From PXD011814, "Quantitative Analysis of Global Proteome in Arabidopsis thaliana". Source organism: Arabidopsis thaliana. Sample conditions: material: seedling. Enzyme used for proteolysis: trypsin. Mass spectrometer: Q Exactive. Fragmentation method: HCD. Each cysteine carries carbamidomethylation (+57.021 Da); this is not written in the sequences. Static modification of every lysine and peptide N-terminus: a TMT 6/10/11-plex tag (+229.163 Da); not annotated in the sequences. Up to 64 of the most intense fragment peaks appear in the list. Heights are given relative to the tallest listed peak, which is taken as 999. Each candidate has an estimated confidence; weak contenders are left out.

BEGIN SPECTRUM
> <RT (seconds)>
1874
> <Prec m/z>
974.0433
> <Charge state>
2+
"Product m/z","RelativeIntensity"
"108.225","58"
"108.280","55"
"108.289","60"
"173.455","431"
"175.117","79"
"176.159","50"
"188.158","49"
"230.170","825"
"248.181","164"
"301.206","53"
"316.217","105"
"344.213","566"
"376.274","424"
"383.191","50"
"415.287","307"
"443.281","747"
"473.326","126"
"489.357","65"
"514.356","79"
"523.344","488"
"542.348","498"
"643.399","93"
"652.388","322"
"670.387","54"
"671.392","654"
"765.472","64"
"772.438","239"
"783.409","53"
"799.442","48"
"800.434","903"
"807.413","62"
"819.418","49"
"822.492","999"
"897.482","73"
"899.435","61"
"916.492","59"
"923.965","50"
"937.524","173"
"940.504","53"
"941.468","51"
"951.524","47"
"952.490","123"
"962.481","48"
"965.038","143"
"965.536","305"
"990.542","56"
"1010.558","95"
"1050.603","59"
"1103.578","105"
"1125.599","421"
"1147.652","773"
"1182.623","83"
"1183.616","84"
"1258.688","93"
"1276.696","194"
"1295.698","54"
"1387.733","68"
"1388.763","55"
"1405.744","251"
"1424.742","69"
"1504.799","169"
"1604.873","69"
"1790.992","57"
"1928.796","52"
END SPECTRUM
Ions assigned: 376.274 y1, 523.344 y2, 652.388 y3, 765.472 y4, 822.492 y5, 937.524 y6, 1050.603 y7, 1147.652 y8, 1276.696 y9, 1405.744 y10, 1504.799 y11, 344.213 b1, 443.281 b2, 542.348 b3, 671.392 b4, 800.434 b5, 897.482 b6, 1010.558 b7, 1125.599 b8, 1182.623 b9, 1295.698 b10, 1424.742 b11, 1258.688 y9-H2O, 1387.733 y10-H2O, 783.409 b5-NH3, 316.217 a1, 415.287 a2, 514.356 a3, 643.399 a4, 772.438 a5, 965.038 prec-H2O 2+, 965.536 prec-NH3 2+, 383.191 int. PLN(+0.98)G, 230.170 intact tag
Call: NVVEEPLN(+0.98)GIEFK (99%)
Mods: deamidation on N8; Molecular formula: C83[13C]8H145N17[15N]2O27; Monoisotopic mass: 1946.0766 Da; Explained intensity: 81%; Bonds covered: 12 of 12; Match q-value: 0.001; Residues whose order the peaks leave open: none